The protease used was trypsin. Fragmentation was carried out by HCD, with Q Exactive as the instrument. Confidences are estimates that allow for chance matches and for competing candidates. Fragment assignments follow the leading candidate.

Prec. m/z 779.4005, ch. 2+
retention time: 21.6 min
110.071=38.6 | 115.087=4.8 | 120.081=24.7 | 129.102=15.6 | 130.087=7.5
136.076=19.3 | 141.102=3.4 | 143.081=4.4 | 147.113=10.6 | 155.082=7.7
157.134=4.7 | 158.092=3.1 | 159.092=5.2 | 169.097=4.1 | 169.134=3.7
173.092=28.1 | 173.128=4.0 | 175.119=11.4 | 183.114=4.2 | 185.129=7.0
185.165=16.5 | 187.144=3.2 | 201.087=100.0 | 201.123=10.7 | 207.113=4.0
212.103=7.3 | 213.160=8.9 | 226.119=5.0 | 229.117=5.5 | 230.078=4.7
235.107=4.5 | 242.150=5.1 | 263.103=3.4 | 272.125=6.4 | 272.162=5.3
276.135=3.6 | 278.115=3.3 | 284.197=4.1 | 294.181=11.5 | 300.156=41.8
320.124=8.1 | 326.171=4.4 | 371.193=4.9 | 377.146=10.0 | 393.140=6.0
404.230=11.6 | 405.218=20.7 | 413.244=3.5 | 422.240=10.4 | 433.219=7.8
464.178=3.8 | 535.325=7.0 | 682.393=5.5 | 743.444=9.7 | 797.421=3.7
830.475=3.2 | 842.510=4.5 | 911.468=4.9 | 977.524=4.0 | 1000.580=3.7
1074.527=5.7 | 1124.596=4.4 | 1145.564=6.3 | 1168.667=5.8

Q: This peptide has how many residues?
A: The peptide has 13 residues.

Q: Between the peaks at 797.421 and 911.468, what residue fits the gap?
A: Gap: 114.047 | Match: asparagine (N) | Residue mass: 114.043

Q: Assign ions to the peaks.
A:
mz,ion
147.113,y1 +K
294.181,y2 +F
422.240,y3 +Q
535.325,y4 +I
682.393,y5 +F
797.421,y6 +D
911.468,y7 +N
1074.527,y8 +Y
1145.564,y9 +A
201.087,b2 +AE
300.156,b3 +V
413.244,b4 +I
129.102,y1-H2O
130.087,y1-NH3
404.230,y3-H2O
405.218,y3-NH3
173.092,a2
272.162,a3
157.134,IA-CO internal
185.129,IA internal
185.165,VI-CO internal
201.123,EV-CO internal
207.113,AY-CO internal
213.160,VI internal
229.117,EV internal
230.078,ND internal
235.107,AY internal
242.150,IQ internal
263.103,DF internal
276.135,QF internal
278.115,YN internal
284.197,VIA internal
377.146,NDF internal
393.140,YND internal
464.178,AYND internal
120.081,immonium F
136.076,immonium Y

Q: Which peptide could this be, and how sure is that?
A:
1) AEVIAYNDFIQFK	99%

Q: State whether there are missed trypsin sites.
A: Count: 0.